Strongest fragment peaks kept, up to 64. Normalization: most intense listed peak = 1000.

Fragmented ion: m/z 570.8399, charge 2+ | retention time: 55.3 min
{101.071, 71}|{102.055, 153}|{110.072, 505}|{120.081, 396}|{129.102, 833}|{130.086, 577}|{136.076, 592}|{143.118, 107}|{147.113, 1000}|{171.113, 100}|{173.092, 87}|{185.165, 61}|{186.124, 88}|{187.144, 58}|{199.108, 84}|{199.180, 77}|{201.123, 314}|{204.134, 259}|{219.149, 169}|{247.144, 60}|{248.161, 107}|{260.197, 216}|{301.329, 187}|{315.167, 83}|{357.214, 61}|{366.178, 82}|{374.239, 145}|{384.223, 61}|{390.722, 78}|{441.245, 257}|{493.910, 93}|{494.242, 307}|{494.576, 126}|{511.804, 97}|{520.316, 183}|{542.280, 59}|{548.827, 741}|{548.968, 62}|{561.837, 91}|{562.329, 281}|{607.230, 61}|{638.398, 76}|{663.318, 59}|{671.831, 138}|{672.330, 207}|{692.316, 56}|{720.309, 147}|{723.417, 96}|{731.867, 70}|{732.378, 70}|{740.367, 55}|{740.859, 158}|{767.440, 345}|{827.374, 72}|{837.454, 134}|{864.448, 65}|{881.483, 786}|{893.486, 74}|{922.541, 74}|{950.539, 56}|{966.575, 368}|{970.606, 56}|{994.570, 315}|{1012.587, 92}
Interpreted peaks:
102.055 → imm E
129.102 → y1-H2O
130.086 → y1-NH3
147.113 → y1
171.113 → a2
199.108 → b2
260.197 → y2
357.214 → y3-NH3
374.239 → y3
384.223 → b7^2+
441.245 → b8^2+
511.804 → y9-NH3^2+
520.316 → y9^2+
561.837 → precursor-H2O^2+
562.329 → precursor-NH3^2+
638.398 → b6
767.440 → b7
881.483 → b8
966.575 → a9
994.570 → b9
Possible sequences:
* TPVRIAENLK	99%
Molecular formula: C50H89N15O15 | Monoisotopic mass: 1139.6663 Da | Precursor mass error: -0.9 ppm | Cleavages seen: 6 of 9 | Termini: one end was not made by the enzyme

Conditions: organism=Mus musculus. The sample: strain: C57BL/10J; extract: SDS lysate, MED FASP LysC and trypsin digest. Proteins were proteolysed with trypsin. Instrument: Q Exactive HF; fragmentation: HCD.